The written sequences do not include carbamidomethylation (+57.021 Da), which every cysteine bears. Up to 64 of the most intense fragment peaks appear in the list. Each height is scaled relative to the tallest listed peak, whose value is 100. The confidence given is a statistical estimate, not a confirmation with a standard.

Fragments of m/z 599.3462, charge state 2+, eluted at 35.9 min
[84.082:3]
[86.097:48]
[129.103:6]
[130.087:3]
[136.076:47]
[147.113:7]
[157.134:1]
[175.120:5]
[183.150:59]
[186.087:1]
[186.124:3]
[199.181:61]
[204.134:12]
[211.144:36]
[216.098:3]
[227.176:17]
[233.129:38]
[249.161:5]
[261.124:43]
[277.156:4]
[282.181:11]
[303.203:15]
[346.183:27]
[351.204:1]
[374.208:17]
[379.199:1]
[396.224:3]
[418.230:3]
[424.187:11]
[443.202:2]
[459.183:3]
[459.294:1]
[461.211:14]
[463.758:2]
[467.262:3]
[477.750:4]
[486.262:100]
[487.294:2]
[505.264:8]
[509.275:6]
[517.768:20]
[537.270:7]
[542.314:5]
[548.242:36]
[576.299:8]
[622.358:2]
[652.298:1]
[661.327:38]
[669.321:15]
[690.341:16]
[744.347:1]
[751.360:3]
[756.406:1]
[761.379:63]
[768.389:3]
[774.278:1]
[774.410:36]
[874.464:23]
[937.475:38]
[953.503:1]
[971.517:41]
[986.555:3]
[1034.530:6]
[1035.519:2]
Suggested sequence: LIPLANASDVGK
Chance of being right: 0.99
Mods: none
Molecular formula: C53H92N14O17
Error: +1.1 ppm
Share of listed intensity explained: 55%
Taxon: Photorhabdus laumondii
Peak assignments:
84.082,immonium K-NH3
86.097,immonium L/I
129.103,y1-H2O
130.087,y1-NH3
147.113,y1
183.150,int(IP-CO)
186.087,int(AN)
186.124,y2-H2O
199.181,a2
204.134,y2
211.144,int(IP)
227.176,b2
282.181,int(PLA)
303.203,y3
396.224,int(PLAN)
418.230,y4
467.262,int(PLANA)
477.750,y10-NH3 2+
486.262,y10 2+
505.264,y5
576.299,y6
690.341,y7
744.347,y8-NH3
761.379,y8
874.464,y9
953.503,y10-H2O
971.517,y10

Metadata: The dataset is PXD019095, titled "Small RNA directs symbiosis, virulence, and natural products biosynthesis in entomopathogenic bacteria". Organism of origin: Photorhabdus laumondii. Proteolysis: trypsin. Instrument for these spectra: Q Exactive.